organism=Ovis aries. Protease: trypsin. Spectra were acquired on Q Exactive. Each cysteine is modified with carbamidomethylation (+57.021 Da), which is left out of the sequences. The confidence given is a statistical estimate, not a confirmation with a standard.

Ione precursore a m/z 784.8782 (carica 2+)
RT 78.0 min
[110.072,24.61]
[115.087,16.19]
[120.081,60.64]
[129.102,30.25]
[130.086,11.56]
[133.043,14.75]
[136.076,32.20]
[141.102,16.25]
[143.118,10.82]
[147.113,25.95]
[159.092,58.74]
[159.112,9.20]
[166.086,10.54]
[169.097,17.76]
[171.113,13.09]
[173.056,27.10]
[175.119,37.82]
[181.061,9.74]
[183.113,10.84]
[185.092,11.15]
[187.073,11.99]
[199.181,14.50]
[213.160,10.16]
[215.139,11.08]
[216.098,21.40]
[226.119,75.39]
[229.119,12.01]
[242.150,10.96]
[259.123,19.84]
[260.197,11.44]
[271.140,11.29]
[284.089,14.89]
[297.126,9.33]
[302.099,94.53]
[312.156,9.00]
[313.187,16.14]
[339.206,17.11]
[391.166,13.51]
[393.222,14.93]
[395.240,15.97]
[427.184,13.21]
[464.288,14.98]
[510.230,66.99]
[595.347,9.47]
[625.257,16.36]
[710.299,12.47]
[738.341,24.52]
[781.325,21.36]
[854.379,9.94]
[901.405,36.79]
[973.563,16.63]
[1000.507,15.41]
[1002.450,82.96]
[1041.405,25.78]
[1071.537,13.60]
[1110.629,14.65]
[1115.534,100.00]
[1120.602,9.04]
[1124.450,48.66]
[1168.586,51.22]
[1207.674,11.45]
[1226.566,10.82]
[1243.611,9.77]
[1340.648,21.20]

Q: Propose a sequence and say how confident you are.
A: DGEVPAEEFSTFIK
Confidence in the match: 0.99
Next best: none in contention

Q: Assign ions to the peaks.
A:
imm(F)	120.08
y1-H2O	129.10
y1-NH3	130.09
y1	147.11
b2	173.06
y2	260.20
b3-H2O	284.09
b3	302.10
internal-PAEE	427.18
y5	595.35
y8	1000.51
y9	1071.54
y10	1168.59

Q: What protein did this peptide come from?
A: peptidylprolyl isomerase (JEQ12_002755, A0A836CXT9), residues 516 to 529 (shared; other genes: 1).

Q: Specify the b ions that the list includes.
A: b2 and b3.

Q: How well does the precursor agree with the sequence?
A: m/z (calc) = 784.8776; error = +0.8 ppm.

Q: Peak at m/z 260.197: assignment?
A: Identity of m/z 260.197: y2 - the last 2 residues (IK), charge 1+.